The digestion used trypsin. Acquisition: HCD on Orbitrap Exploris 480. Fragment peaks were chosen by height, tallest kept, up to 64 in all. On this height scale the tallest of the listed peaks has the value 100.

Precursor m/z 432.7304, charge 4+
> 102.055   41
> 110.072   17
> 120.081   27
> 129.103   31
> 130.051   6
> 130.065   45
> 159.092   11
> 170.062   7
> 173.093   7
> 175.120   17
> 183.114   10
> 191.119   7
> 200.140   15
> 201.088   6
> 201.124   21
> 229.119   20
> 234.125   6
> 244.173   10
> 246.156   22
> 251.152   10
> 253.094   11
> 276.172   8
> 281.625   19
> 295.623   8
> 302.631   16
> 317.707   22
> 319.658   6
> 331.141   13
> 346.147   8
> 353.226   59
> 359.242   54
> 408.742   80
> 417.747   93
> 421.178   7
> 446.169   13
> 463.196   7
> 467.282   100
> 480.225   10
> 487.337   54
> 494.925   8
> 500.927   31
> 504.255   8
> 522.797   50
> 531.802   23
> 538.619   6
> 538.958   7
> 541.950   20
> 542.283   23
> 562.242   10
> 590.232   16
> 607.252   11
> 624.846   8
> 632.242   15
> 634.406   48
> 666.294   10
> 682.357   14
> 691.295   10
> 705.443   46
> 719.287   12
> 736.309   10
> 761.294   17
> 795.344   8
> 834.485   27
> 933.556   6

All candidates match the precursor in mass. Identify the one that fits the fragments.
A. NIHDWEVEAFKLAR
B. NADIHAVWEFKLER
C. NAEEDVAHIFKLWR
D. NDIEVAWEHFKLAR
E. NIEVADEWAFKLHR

NIHDWEVEAFKLAR, candidate A. Matched ions (b and y): 21 for A, 2 for B, 2 for C, 9 for D and 3 for E.

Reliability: very high
Fragment ions: 467.28 is y8++ | 417.75 is y7++ | 408.74 is y7-H2O++ | 353.23 is y6++ | 359.24 is y3+ | 487.34 is y4+ | 522.80 is y9-H2O++ | 634.41 is y5+ | 705.44 is y6+ | 102.06 is imm E | 500.93 is y12+++ | 834.49 is y7+ | 120.08 is imm F | 531.80 is y9++ | 317.71 is y5++ | 246.16 is y2+ | 201.12 is internal EV-CO | 229.12 is internal EV | 110.07 is imm H | 175.12 is y1+ | 200.14 is a2+ | 682.36 is y11++ | 253.09 is internal HD | 159.09 is imm W | 480.23 is b4+ | 244.17 is y4++ | 251.15 is internal IH | 276.17 is internal FK | 494.93 is b12+++ | 624.85 is y10++ | 795.34 is b6+ | 173.09 is internal EA-CO | 463.20 is b4-NH3+ | 538.96 is y13+++ isotope | 201.09 is internal EA | 538.62 is y13+++ | 933.56 is y8+